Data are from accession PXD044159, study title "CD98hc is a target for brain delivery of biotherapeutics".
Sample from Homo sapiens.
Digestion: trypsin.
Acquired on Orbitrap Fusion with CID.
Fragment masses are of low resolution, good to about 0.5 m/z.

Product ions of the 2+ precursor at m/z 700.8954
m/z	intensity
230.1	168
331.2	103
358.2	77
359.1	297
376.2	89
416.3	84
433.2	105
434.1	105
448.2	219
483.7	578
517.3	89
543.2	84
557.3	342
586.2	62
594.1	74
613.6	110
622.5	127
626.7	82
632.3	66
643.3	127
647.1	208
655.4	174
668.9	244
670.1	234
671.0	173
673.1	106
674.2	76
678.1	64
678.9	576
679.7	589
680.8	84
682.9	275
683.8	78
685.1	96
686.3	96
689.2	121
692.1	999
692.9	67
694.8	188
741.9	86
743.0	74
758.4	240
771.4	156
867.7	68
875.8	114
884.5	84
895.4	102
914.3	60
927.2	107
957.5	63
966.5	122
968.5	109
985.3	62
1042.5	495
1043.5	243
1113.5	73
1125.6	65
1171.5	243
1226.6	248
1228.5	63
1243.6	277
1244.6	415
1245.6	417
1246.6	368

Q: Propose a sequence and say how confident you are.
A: (tmt)-EGTLQHAFLR
Confidence: almost certain, 99%

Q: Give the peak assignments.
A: p-H2O^2+ = 692.1 | b7^2+ = 483.7 | y9 = 1042.5 | b8^2+ = 557.3 | b1 = 359.1 | b9 = 1226.6 | y9 13C = 1043.5 | b5 = 758.4 | b6^2+ = 448.2 | y6 = 771.4 | y5 = 643.3 | b7 = 966.5 | y8-NH3 = 968.5 | a1 = 331.2 | b6 = 895.4 | b3 = 517.3 | y7 = 884.5 | b2 = 416.3 | b8 = 1113.5

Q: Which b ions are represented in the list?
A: b1, b2, b3, b5, b6, b7, b8 and b9.